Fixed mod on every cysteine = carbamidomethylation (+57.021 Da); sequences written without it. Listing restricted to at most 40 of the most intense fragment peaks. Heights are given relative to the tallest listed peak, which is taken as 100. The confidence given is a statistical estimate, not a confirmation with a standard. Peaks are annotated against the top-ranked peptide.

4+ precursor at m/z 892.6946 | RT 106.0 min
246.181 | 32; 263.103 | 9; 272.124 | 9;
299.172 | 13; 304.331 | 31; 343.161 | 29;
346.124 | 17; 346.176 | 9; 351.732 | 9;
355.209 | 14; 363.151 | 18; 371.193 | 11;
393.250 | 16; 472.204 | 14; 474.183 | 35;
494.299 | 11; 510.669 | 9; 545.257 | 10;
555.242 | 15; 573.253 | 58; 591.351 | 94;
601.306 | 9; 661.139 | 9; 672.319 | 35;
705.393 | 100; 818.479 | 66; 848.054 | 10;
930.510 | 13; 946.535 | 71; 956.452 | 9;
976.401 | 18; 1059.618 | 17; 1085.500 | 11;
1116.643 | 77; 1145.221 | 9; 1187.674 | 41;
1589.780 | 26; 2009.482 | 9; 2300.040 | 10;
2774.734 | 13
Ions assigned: y2 = 246.181 | internal DF = 263.103 | internal GIQ = 299.172 | internal DQV = 343.161 | b3 = 346.124 | internal PTF = 346.176 | internal DALA = 371.193 | y3 = 393.250 | internal EDQV = 472.204 | b4 = 474.183 | y4 = 494.299 | a5 = 545.257 | b5-H2O = 555.242 | b5 = 573.253 | y5 = 591.351 | b6 = 672.319 | y6 = 705.393 | y7 = 818.479 | y8 = 946.535 | y9 = 1059.618 | y10 = 1116.643 | y11 = 1187.674
Putative IDs:
* TEDQVVSSDFISDTHSSVFDALAGIQLNPTFVK | 90%
Modifications: none
Error: +2.1 ppm
Share of listed intensity explained: 77%
Bond coverage: 14 of 32
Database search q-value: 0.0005
Neutral mass: 3566.749 Da
Termini: one end was not made by the enzyme

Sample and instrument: Enzyme: trypsin. The instrument in this experiment was Q Exactive.